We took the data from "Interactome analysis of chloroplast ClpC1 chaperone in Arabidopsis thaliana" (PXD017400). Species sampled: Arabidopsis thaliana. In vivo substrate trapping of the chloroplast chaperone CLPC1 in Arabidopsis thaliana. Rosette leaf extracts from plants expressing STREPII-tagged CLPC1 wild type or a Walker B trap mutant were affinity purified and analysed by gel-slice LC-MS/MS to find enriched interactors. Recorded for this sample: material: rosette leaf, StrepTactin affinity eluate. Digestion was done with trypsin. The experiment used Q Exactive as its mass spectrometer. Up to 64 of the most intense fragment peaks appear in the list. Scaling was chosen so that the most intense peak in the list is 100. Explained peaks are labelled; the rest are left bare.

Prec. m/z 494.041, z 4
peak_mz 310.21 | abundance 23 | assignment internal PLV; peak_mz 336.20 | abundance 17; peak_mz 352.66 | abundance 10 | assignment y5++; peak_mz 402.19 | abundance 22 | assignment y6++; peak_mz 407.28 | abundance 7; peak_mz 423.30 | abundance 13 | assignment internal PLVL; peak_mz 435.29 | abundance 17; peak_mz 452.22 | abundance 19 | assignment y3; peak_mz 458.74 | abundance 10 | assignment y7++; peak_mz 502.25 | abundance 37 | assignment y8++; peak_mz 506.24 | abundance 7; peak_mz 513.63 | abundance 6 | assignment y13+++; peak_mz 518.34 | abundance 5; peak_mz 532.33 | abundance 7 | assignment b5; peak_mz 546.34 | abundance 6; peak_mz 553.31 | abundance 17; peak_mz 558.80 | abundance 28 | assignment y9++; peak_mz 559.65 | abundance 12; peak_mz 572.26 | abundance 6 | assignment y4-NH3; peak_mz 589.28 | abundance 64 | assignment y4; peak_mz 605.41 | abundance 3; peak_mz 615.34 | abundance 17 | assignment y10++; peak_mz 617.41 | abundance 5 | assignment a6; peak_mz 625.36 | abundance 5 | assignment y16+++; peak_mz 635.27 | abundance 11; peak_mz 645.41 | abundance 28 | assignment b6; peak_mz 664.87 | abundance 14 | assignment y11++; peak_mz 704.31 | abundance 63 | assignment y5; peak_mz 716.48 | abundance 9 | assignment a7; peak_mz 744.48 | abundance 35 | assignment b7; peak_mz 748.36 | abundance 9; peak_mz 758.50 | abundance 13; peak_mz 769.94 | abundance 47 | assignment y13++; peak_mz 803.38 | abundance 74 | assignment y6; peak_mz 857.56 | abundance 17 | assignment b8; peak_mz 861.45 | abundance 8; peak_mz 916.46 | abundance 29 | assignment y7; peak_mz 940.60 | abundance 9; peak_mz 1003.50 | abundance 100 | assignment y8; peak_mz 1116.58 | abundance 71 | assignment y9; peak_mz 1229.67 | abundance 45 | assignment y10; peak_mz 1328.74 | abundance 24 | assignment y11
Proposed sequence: VVVHPLVLLSIVDHYNR - 0.99
Elemental formula: C92H149N25O23; Calculated mass: 1972.1258 Da; Explained intensity: 85%; Bond coverage: 12 of 16; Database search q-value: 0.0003; Observed mass: 1972.135 Da; Stretches of unproven order: V2-H4, Y15-R17